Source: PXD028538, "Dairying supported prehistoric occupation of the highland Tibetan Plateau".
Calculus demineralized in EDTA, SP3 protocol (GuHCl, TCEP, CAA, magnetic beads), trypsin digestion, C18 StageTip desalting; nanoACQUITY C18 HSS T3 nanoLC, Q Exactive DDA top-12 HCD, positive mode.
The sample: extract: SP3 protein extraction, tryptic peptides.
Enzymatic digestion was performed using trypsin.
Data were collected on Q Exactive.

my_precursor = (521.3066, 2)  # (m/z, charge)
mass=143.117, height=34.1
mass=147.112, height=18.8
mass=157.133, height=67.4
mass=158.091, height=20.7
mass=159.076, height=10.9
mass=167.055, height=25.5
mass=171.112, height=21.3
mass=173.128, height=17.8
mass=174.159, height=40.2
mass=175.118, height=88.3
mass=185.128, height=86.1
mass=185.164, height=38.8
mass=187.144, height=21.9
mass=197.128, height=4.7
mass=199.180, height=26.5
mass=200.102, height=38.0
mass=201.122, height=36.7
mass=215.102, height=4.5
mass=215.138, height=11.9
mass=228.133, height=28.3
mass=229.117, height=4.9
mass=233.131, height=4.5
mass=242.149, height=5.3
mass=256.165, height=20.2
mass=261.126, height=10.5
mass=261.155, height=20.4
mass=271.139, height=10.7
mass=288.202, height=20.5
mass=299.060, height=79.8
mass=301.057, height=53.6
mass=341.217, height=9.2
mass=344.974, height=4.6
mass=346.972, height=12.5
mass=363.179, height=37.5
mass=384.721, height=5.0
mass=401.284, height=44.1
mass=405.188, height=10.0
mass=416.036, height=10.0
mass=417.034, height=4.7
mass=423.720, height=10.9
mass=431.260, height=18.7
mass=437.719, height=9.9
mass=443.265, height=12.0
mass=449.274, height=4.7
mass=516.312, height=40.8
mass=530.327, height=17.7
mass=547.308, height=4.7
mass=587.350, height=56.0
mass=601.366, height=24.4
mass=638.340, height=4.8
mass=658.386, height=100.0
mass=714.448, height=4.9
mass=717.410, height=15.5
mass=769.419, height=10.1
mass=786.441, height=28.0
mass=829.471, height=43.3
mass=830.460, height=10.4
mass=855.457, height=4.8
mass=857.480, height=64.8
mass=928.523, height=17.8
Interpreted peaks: 175.118 is y1 +R; 288.202 is y2 +L; 401.284 is y3 +L; 516.312 is y4 +N[Deamidated]; 587.350 is y5 +A; 658.386 is y6 +A; 786.441 is y7 +Q; 857.480 is y8 +A; 928.523 is y9 +A; 185.128 is b2 +LA; 256.165 is b3 +A; 158.091 is y1-NH3; 769.419 is y7-NH3; 157.133 is a2; 200.102 is int AQ; 201.122 is int N[Deamidated]L-CO; 229.117 is int N[Deamidated]L; 271.139 is int AAQ
Suggested sequence: LAAQAAN[Deamidated]LLR, probability 99%
Modified residues: deamidation on N7
Calculated monoisotopic mass: 1040.5978 Da
Share of listed intensity explained: 50%
Precursor neutral mass: 1040.599 Da